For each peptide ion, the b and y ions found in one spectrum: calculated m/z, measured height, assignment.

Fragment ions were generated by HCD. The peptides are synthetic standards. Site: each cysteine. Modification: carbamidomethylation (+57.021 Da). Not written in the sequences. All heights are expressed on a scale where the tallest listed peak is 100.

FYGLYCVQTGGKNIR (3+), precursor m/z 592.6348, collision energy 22
311.139 = 14 <b2>
368.160 = 8 <b3>
481.245 = 2 <b4>
486.783 = 1 <y9^2>
566.798 = 8 <y10^2>
648.330 = 30 <y11^2>
704.872 = 6 <y12^2>
733.383 = 100 <y13^2>
814.914 = 10 <y14^2>

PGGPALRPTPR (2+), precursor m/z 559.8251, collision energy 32
155.081 = 29 <b2>
175.119 = 100 <y1>
212.103 = 33 <b3>
272.172 = 29 <y2>
309.156 = 9 <b4>
380.193 = 23 <b5>
454.277 = 25 <y8^2>
470.272 = 91 <y4>
482.788 = 36 <y9^2>
493.277 = 26 <b6>
511.299 = 34 <y10^2>
649.378 = 46 <b7>
847.478 = 30 <b9>
944.531 = 17 <b10>

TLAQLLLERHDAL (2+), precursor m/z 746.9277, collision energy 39
132.102 = 8 <y1>
203.139 = 2 <y2>
215.139 = 100 <b2>
286.176 = 19 <b3>
414.235 = 12 <b4>
455.225 = 16 <y4>
527.319 = 6 <b5>
604.343 = 3 <y10^2>
611.326 = 20 <y5>
640.403 = 2 <b6>
740.369 = 24 <y6>
853.453 = 41 <y7>
966.537 = 51 <y8>
1038.631 = 2 <b9>
1079.621 = 33 <y9>
1207.679 = 11 <y10>
1278.716 = 21 <y11>

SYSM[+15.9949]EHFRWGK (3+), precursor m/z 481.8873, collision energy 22
147.113 = 2 <y1>
251.103 = 9 <b2>
480.246 = 2 <y7^2>
553.764 = 4 <y8^2>
597.280 = 100 <y9^2>
678.811 = 8 <y10^2>

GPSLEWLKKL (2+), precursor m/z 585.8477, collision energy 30
132.102 = 45 <y1>
155.081 = 58 <b2>
242.114 = 68 <b3>
260.197 = 100 <y2>
355.198 = 20 <b4>
388.292 = 60 <y3>
465.295 = 10 <y7^2>
484.240 = 17 <b5>
501.376 = 18 <y4>
508.811 = 11 <y8^2>
520.300 = 29 <b9^2>
557.337 = 30 <y9^2>
670.320 = 18 <b6>
687.455 = 47 <y5>
783.404 = 30 <b7>
816.498 = 70 <y6>
911.499 = 13 <b8>
929.582 = 33 <y7>
1016.614 = 62 <y8>

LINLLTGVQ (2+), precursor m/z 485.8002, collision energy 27
147.076 = 100 <y1>
227.175 = 13 <b2>
246.145 = 7 <y2>
303.166 = 6 <y3>
341.218 = 25 <b3>
404.214 = 19 <y4>
454.302 = 12 <b4>
517.298 = 5 <y5>
567.386 = 5 <b5>
725.456 = 8 <b7>
744.425 = 4 <y7>

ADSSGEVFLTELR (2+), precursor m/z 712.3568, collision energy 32
175.119 = 10 <y1>
187.071 = 30 <b2>
274.103 = 16 <b3>
288.203 = 20 <y2>
361.135 = 10 <b4>
417.246 = 11 <y3>
418.157 = 2 <b5>
518.293 = 31 <y4>
547.199 = 8 <b6>
631.377 = 35 <y5>
646.268 = 4 <b7>
778.446 = 100 <y6>
793.336 = 1 <b8>
877.514 = 59 <y7>
1006.557 = 19 <y8>
1063.578 = 45 <y9>
1150.610 = 20 <y10>
1237.642 = 12 <y11>